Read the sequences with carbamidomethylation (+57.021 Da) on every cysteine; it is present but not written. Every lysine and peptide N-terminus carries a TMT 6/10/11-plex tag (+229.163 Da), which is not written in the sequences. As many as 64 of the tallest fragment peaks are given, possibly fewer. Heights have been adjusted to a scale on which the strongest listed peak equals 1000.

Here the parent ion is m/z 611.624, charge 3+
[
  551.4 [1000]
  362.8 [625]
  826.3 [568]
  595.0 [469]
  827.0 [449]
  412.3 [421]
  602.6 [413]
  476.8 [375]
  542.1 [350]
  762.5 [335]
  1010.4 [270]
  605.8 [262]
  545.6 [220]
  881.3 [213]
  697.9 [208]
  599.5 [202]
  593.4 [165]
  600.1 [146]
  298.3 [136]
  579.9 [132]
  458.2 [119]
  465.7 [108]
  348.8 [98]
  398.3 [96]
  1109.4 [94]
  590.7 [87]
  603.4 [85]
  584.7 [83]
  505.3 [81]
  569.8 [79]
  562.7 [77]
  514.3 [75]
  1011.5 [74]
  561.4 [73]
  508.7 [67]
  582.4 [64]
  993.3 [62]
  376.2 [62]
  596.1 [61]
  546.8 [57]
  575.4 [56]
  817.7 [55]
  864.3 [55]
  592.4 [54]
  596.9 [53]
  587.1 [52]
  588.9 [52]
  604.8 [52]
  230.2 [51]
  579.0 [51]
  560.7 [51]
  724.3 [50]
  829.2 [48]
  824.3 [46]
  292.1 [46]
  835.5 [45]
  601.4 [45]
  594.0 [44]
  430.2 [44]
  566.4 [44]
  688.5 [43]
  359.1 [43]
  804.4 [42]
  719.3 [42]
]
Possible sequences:
* LDHEVEGGRGDEQY [confident, 99%]
Formula: C74[13C]4H118N21[15N]O29
Matched intensity: 54%
Bonds covered: 9 of 13
Observed mass: 1831.850 Da
Order not fixed by the main ion series: L1-D2, G8-D11
Peak assignments: 292.1 y2-H2O, 298.3 b3++, 362.8 b4++, 412.3 b5++, 430.2 a2, 458.2 b2, 465.7 b11+++, 476.8 b6++, 505.3 b7++, 551.4 b13+++, 605.8 precursor-H2O+++, 688.5 y12++, 697.9 b11++, 724.3 b4, 762.5 b12++, 824.3 y7, 826.3 b13++, 864.3 y8-NH3, 881.3 y8, 993.3 y9-NH3, 1010.4 y9, 1011.5 y9 M+1, 1109.4 y10

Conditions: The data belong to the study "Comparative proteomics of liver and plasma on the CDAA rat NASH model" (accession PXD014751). The biological source of the sample is Rattus norvegicus. Experimental condition: strain: Han Wistar (RjHan:WI); time: 12 weeks on diet; diet: CDAA and CSAA animals mixed in one TMT plex. Digestion enzyme: trypsin. Mass spectrometer: Orbitrap Fusion Lumos. Fragmentation method: CID. Low-resolution MS/MS; allow 0.5 m/z on fragment masses.